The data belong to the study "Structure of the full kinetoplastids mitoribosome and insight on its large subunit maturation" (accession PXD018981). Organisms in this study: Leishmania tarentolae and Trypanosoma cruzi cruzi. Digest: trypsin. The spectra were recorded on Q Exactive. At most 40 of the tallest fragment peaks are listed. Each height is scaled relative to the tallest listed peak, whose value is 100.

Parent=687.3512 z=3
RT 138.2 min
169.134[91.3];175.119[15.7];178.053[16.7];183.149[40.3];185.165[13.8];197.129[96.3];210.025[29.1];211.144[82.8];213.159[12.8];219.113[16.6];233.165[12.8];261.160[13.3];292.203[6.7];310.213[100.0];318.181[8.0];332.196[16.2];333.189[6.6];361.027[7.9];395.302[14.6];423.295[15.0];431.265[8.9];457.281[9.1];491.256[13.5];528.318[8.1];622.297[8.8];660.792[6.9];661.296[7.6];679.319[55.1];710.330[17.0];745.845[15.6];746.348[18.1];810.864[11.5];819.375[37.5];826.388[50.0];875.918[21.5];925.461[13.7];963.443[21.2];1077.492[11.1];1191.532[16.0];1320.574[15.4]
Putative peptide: LPVIFAVENNHFGMGTSAR
Chance of being right: 0.99
Modifications: none
Chemical formula: C92H142N26O26S
Calculated mass: 2059.0309 Da
Share of listed intensity explained: 95%
Bonds covered: 15 of 18
Protein match: pyruvate dehydrogenase (acetyl-transferring) (LtaPh_1813400, A0A640KF87)
Order not fixed by the main ion series: L1-P2, G15-T16, S17-A18
Ion assignments: 169.134 -> internal-PV-28, 175.119 -> y1, 183.149 -> a2, 185.165 -> internal-VI-28, 197.129 -> internal-PV, 211.144 -> b2, 213.159 -> internal-VI, 219.113 -> internal-FA, 233.165 -> internal-IF-28, 261.160 -> internal-IF, 292.203 -> b3-18, 310.213 -> b3, 318.181 -> internal-FAV, 332.196 -> internal-IFA, 333.189 -> y3, 395.302 -> a4, 423.295 -> b4, 431.265 -> internal-VIFA, 457.281 -> internal-PVIF, 491.256 -> y5, 528.318 -> internal-PVIFA, 622.297 -> y6, 660.792 -> y12^2, 661.296 -> y12^2 13C, 679.319 -> y7, 710.330 -> y13^2, 745.845 -> y14^2, 746.348 -> y14^2 13C, 810.864 -> y15-17^2, 819.375 -> y15^2, 826.388 -> y8, 875.918 -> y16^2, 925.461 -> y17^2, 963.443 -> y9, 1077.492 -> y10, 1191.532 -> y11, 1320.574 -> y12